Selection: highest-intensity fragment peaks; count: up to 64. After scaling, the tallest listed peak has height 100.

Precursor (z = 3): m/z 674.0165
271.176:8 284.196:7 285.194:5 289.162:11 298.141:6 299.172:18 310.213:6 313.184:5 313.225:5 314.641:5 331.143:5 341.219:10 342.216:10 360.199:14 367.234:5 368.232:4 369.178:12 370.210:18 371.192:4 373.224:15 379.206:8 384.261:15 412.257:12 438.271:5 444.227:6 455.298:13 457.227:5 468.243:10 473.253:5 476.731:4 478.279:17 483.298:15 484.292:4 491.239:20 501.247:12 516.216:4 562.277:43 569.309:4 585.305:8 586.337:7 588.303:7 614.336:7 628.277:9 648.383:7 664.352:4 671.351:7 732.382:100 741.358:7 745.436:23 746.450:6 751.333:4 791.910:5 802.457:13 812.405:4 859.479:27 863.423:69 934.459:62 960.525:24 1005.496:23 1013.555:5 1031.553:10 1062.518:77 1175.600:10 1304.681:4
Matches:
1) TFPAEAVC[Carbamidomethyl]LATGGPGIVFGR: high
Mods: carbamidomethylation on C8 | Molecular formula: C91H142N24O26S | Calculated mass: 2019.0248 Da | Error: +1.4 ppm | Explained intensity: 17% | Order not shown by the fragments: T1-V7, C8-L9, G15-I16, F18-R20
Matched peaks: 379.206 (y3) | 478.279 (y4) | 648.383 (y6) | 745.436 (y7) | 373.224 (y7^2+) | 802.457 (y8) | 859.479 (y9) | 960.525 (y10) | 1031.553 (y11) | 1304.681 (y13) | 1013.555 (y11-18)

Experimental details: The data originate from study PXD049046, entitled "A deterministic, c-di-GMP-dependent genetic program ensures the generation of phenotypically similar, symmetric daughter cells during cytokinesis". The origin of the sample is Myxococcus xanthus. Sample details: material: cells; treatment: biotin 100 µM and cephalexin 35 µg/ml; time: 4 h; medium: 1% CTT liquid medium; extract: streptavidin enrichment of biotinylated proteins, on-bead tryptic digest. Proteolysis: trypsin. Data were collected with HCD fragmentation on Orbitrap Exploris 480.